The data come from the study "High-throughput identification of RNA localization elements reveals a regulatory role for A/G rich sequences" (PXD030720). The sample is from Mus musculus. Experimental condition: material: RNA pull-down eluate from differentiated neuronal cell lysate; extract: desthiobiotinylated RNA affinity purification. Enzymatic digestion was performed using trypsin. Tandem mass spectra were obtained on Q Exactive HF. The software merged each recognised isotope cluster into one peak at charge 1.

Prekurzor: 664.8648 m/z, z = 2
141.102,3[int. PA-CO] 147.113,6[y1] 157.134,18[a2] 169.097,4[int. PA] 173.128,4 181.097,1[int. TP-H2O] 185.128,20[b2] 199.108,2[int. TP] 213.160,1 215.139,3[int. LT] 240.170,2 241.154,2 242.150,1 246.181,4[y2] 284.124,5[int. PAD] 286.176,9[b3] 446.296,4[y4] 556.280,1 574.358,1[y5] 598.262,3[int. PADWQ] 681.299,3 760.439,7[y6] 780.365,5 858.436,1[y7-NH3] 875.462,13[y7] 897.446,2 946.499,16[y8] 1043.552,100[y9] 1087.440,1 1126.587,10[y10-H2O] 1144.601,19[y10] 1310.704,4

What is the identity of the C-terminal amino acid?
Lysine, written K.

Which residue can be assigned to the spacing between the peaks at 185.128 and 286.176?
Gap: 101.048 | Match: threonine (T) | Residue mass: 101.048

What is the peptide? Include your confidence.
ALTPADWQTVVK (confidence 99%)

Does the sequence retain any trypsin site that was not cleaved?
The peptide contains none.

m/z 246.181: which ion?
Identity of m/z 246.181: y2 - the last 2 residues (VK), charge 1+.

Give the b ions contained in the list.
b2 and b3.